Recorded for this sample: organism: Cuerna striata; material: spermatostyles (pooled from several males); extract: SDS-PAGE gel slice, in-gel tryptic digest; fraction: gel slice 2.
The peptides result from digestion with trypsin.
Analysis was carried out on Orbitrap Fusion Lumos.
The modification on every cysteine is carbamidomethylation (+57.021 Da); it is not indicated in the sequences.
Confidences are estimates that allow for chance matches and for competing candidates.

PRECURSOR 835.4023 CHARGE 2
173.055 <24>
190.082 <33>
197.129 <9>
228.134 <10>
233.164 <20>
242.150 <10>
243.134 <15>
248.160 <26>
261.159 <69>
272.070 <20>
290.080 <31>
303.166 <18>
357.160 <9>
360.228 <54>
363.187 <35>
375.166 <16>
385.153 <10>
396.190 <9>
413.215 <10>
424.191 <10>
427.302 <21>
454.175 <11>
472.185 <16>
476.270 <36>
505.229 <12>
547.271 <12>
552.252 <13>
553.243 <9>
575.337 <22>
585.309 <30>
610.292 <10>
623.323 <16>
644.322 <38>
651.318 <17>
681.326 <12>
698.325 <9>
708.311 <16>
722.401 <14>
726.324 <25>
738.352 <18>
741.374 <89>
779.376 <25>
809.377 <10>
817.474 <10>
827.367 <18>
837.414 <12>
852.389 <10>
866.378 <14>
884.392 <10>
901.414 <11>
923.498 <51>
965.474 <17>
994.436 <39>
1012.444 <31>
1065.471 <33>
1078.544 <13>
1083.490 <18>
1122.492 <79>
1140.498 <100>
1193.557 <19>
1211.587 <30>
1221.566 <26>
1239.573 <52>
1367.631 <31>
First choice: ECISVHTGQAGVQIGN (0.99)
Mods: only the fixed ones
Mass error: +0.6 ppm
Intensity explained: 48%
Precursor neutral mass: 1668.790 Da
Cleavage: one end was not made by the enzyme
Peak annotations: 173.055 (y2-NH3) | 190.082 (y2) | 228.134 (internal-VQ) | 242.150 (internal-QI) | 272.070 (b2-H2O) | 290.080 (b2) | 303.166 (y3) | 375.166 (a3) | 385.153 (b3-H2O) | 413.215 (y4-H2O) | 424.191 (internal-HTGQ) | 472.185 (b4-H2O) | 698.325 (a6) | 708.311 (b6-H2O) | 726.324 (b6) | 827.367 (b7) | 866.378 (b8-H2O) | 884.392 (b8) | 994.436 (b9-H2O) | 1012.444 (b9) | 1065.471 (b10-H2O) | 1083.490 (b10) | 1122.492 (b11-H2O) | 1140.498 (b11) | 1211.587 (a12) | 1221.566 (b12-H2O) | 1239.573 (b12) | 1367.631 (b13)